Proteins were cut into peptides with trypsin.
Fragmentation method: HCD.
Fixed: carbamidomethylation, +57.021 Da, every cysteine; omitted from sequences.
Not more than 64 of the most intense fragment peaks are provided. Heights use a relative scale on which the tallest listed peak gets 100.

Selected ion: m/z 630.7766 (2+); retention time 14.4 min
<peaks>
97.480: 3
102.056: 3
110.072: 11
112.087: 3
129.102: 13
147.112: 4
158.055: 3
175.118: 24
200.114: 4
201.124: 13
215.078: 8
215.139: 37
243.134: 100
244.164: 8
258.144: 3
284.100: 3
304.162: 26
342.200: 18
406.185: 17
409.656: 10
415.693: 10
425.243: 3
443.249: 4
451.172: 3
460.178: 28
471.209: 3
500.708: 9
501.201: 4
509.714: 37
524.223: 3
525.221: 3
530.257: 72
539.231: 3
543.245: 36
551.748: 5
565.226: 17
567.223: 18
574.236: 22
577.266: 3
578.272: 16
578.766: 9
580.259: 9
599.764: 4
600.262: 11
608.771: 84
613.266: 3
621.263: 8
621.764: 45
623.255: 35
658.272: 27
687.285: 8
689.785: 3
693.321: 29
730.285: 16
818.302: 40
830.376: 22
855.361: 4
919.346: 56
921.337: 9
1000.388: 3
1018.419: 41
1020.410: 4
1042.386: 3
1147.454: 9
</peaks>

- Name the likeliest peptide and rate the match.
  IEVTCN[+0.9840]HCAR, probability 99%

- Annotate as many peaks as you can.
  immonium E (102.06); immonium H (110.07); immonium R-NH3 (112.09); y(1) (175.12); int VT (201.12); a(2) (215.14); b(2) (243.13); b(3) (342.20); y(3) (406.19); y(6)++ (409.66); b(4)-H2O (425.24); b(4) (443.25); y(7)-H2O++ (451.17); y(7)++ (460.18); y(8)-H2O++ (500.71); y(8)-NH3++ (501.20); y(8)++ (509.71); y(4) (543.25); y(9)-H2O++ (565.23); y(9)++ (574.24); p-H2O++ (621.76); y(5) (658.27); y(6) (818.30); b(7) (855.36); y(7) (919.35); y(8) (1018.42); y(9) (1147.45)

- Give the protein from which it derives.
  Zinc finger protein 687 (ZNF687, Q8N1G0), residues 559 to 568.

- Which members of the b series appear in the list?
  b2, b3, b4 and b7.